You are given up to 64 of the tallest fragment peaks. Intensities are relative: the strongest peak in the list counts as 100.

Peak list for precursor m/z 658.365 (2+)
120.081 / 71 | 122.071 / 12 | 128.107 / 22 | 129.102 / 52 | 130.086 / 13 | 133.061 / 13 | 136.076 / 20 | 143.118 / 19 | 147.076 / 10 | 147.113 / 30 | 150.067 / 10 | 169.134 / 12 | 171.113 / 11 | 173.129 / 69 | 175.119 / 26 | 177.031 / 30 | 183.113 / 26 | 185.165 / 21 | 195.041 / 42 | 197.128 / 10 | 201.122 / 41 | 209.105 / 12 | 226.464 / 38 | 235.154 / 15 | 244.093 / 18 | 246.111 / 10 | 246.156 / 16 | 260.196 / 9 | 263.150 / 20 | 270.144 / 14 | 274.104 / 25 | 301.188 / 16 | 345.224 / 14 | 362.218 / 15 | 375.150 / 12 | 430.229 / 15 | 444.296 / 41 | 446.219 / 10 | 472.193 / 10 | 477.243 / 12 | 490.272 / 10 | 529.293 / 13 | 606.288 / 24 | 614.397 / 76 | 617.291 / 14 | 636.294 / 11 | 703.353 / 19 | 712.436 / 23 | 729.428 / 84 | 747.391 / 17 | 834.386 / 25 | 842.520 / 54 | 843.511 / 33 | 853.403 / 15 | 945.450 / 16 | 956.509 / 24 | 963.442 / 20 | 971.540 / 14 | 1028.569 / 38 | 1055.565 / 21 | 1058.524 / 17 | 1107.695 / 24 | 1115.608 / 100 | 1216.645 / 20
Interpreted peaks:
* 173.13 = a2
* 175.12 = y1
* 183.11 = b2-H2O
* 201.12 = b2
* 246.16 = y2
* 270.14 = b3-H2O
* 274.10 = internal SGE
* 345.22 = y3
* 375.15 = internal TSGE
* 444.30 = y4
* 614.40 = y6
* 729.43 = y7
* 842.52 = y8
* 971.54 = y9
* 1028.57 = y10
* 1115.61 = y11
* 1216.65 = y12
Top hit: VTSGELDGIVVAR (0.99)
Chemical formula: C56H98N16O20
Monoisotopic mass: 1314.7143 Da
Share of listed intensity explained: 42%
Backbone bonds with an ion: 11 of 12
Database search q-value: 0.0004

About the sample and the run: FLAG immunoprecipitation from cell lysates; reduction with TCEP, alkylation with iodoacetamide, trypsin digestion 16 h at 37 °C, C18 cleanup; LC-MS/MS on Orbitrap, Proteome Discoverer results. Sample conditions: organism: Mycobacterium smegmatis; material: cell lysate immunoprecipitate; treatment: anti-FLAG pull-down; time: 12 h growth. Enzyme: trypsin. For these measurements the instrument was orbitrap and fragmentation was done by HCD.